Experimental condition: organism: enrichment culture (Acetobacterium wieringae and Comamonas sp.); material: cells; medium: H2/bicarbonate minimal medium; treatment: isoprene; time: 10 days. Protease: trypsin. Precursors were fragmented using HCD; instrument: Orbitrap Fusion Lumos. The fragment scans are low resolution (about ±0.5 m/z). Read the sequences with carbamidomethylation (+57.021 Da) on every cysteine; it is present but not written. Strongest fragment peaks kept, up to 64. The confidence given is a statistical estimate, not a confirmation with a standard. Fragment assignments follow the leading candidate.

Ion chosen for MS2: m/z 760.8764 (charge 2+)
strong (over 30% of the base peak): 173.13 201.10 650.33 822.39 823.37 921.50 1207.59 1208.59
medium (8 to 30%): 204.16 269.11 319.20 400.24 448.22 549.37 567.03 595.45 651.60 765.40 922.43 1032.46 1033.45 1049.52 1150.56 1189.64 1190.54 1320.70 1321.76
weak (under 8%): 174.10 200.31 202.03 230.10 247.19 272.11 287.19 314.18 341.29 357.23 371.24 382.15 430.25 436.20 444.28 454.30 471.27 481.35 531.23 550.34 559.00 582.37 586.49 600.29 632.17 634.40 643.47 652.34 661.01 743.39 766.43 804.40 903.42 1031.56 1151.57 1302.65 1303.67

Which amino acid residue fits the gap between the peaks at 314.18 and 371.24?
The interval measures 57.06 and matches glycine (G), residue mass 57.02.

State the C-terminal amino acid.
K (lysine).

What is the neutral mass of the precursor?
Applying (m/z − 1.00728) × 2 yields 1519.738 Da.

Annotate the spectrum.
  173.13 a2
  201.10 b2
  204.16 y2
  314.18 b3
  319.20 y3
  371.24 b4
  430.25 y4-H2O
  444.28 a5
  448.22 y4
  454.30 b5-H2O
  531.23 y5-H2O
  549.37 y5
  550.34 y5 iso1
  567.03 y11-H2O++
  582.37 b6-H2O
  595.45 y12-H2O++
  600.29 b6
  650.33 y6
  661.01 y13++
  765.40 y7
  766.43 y7 iso1
  804.40 y8-H2O
  822.39 y8
  823.37 y8 iso1
  903.42 y9-H2O
  921.50 y9
  922.43 y9 iso1
  1031.56 y10-H2O
  1032.46 y10-NH3
  1033.45 y10-NH3 iso1
  1049.52 y10
  1150.56 y11
  1151.57 y11 iso1
  1189.64 y12-H2O
  1207.59 y12
  1208.59 y12 iso1
  1302.65 y13-H2O
  1303.67 y13-NH3
  1320.70 y13
  1321.76 y13 iso1

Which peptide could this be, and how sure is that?
SILGTQVGDTTEDGK (confidence 0.99)

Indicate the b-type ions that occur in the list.
b2, b3, b4 and b6.